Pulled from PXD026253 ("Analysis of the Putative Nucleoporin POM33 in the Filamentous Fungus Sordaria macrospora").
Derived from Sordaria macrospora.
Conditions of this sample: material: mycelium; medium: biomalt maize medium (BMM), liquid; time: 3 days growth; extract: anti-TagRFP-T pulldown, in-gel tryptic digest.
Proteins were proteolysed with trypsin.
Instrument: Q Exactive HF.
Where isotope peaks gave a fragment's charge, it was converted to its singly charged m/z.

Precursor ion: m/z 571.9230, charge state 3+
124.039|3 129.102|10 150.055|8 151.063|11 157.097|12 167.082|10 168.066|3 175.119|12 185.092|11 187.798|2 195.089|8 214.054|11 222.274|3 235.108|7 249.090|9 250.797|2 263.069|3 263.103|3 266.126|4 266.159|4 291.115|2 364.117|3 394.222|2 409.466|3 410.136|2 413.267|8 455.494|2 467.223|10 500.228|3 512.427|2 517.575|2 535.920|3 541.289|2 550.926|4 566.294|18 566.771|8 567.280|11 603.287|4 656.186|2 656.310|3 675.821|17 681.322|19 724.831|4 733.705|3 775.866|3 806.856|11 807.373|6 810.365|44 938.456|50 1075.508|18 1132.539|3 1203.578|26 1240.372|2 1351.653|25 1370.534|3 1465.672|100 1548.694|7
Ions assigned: 175.119: y1, 467.223: y3, 566.294: y4, 681.322: y5, 810.365: y6, 938.456: y7, 1075.508: y8, 1132.539: y9, 566.771: y9^2, 1203.578: y10, 675.821: y11^2, 1465.672: y12, 806.856: y13^2, 249.090: b2, 364.117: b3, 724.831: y12-NH3^2, 185.092: b2-CH4SO, 195.089: internal GH, 235.108: internal DF-CO, 263.069: internal M(+15.99)D, 263.103: internal DF, 266.126: internal AGH, 266.159: internal HK, 394.222: internal AGHK, 410.136: internal M(+15.99)DF
Plausible peptides:
1) TM(+15.99)DFAGHKEDVYER | very high, 99%
Modifications: oxidation on M2 | Chemical formula: C73H108N20O26S | Monoisotopic mass: 1712.7464 Da | Precursor error: +0.4 ppm | Matched intensity: 69% | Cleavages seen: 12 of 13 | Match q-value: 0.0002 | Organism: Sordaria macrospora